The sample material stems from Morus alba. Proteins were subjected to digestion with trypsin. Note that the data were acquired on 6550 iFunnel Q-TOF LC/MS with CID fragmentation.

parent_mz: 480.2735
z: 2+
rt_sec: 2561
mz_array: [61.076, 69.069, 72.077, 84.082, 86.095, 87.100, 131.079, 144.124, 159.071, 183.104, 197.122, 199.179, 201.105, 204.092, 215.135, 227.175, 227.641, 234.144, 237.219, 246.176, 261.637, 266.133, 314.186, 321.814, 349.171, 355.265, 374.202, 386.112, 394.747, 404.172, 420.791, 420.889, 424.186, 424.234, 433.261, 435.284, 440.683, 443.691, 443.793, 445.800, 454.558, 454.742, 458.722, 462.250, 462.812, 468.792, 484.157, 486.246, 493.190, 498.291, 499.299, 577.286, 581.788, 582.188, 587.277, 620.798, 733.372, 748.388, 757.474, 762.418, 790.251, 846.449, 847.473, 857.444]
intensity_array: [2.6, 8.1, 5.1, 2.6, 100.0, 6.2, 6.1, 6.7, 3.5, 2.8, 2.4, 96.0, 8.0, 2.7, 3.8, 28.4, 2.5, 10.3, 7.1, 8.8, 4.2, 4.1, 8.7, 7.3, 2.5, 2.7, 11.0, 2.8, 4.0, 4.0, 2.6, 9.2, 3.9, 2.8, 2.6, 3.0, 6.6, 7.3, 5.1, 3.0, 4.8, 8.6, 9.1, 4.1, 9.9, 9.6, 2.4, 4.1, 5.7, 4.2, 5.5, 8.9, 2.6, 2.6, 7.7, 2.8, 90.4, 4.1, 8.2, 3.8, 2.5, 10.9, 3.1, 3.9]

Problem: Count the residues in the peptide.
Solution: 9 residues long.

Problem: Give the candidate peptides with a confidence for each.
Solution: IIGVDLDSK
Confidence: very strong, 99%
Could also be: n/a

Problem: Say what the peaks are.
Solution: 86.10 immonium L/I | 199.18 a2 | 733.37 y7 | 227.18 b2 | 846.45 y8 | 234.14 y2 | 577.29 y5 | 87.10 immonium L/I iso1 | 498.29 b5 | 462.25 y4 | 84.08 immonium K-NH3 | 349.17 y3